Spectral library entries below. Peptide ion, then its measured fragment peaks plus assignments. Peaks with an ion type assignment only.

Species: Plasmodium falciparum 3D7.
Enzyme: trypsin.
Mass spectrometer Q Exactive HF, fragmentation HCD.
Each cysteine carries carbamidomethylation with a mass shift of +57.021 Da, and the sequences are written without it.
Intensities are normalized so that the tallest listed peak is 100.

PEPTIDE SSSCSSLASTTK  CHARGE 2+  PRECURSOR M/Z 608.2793
84.081	58	immonium K-NH3
86.097	23	immonium L/I
129.102	100	y1-H2O
130.086	18	y1-NH3
133.043	30	immonium C(cam)
147.076	44	a2
147.113	34	y1
157.061	24	b2-H2O
175.071	40	b2
244.092	32	b3-H2O
248.160	14	y2
349.207	17	y3
359.192	7	internal SSLA
436.241	31	y4
507.278	31	y5
620.368	21	y6
707.393	35	y7
794.427	67	y8
954.453	28	y9
1041.480	21	y10
Estimated confidence: very strong, 99%

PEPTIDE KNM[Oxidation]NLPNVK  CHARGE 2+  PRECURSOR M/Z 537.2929
84.081	93	immonium K-NH3
86.097	92	immonium L/I
101.108	8	a1
129.102	100	y1-H2O
130.086	22	y1-NH3
147.113	33	y1
226.118	15	b2-NH3
243.147	7	b2
246.180	7	y2
457.277	19	y4
617.307	7	b5
Estimated confidence: very strong, 99%

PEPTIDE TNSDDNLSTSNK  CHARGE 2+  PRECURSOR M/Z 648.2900
129.103	59	y1-H2O
130.087	11	y1-NH3
147.113	19	y1
188.103	18	a2
198.088	9	b2-H2O
199.072	25	b2-NH3
216.098	93	b2
244.129	14	y2-NH3
261.156	35	y2
285.120	8	b3-H2O
286.103	11	b3-NH3
303.130	15	b3
345.105	7	internal DDN
348.188	45	y3
401.131	13	b4-NH3
432.136	11	internal NSDD
449.236	51	y4
516.158	10	b5-NH3
518.258	8	y5-H2O
519.245	8	y5-NH3
536.268	100	y5
763.394	29	y7
878.424	32	y8
993.450	27	y9
1062.471	8	y10-H2O
1063.453	8	y10-NH3
1080.482	58	y10
Estimated confidence: very strong, 99%

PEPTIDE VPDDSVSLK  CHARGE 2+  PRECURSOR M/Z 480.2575
70.066	95	immonium P
72.082	67	immonium V
84.082	18	immonium K-NH3
86.097	100	immonium L/I
129.103	27	y1-H2O
130.087	15	y1-NH3
147.113	24	y1
169.134	11	a2
173.129	14	internal SL-CO
185.093	9	internal PD-CO
187.108	4	internal SV
197.129	4	b2
201.124	7	internal SL
213.087	13	internal PD
260.198	9	y2
274.138	4	internal SVS
318.095	3	internal DDS
328.115	13	internal PDD
347.229	17	y3
415.145	9	internal PDDS
430.723	63	y8++
486.222	3	a5
496.204	5	b5-H2O
514.214	3	b5
533.331	9	y5
601.245	4	internal PDDSVS
648.355	21	y6
763.386	42	y7
860.440	19	y8
Estimated confidence: very strong, 99%

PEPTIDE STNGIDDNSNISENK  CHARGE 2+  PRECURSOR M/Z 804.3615
129.102	34	y1-H2O
130.086	9	y1-NH3
144.076	7	internal NG-CO
147.113	17	y1
161.092	22	a2
171.076	22	b2-H2O
172.071	41	internal NG
184.070	9	internal NS-H2O
189.086	28	b2
202.082	11	internal NS
216.097	7	internal TN
230.076	8	internal DN
244.129	13	y2-NH3
261.155	52	y2
273.118	8	internal TNG
285.119	7	b3-H2O
285.155	21	internal NGI
342.140	17	b4-H2O
360.151	56	b4
372.187	20	y3-H2O
390.198	24	y3
429.212	7	internal NSNI
477.230	100	y4
590.313	22	y5
704.360	14	y6
791.393	17	y7
905.430	23	y8
1020.456	24	y9
1118.466	15	y10-NH3
1135.485	80	y10
Estimated confidence: very strong, 99%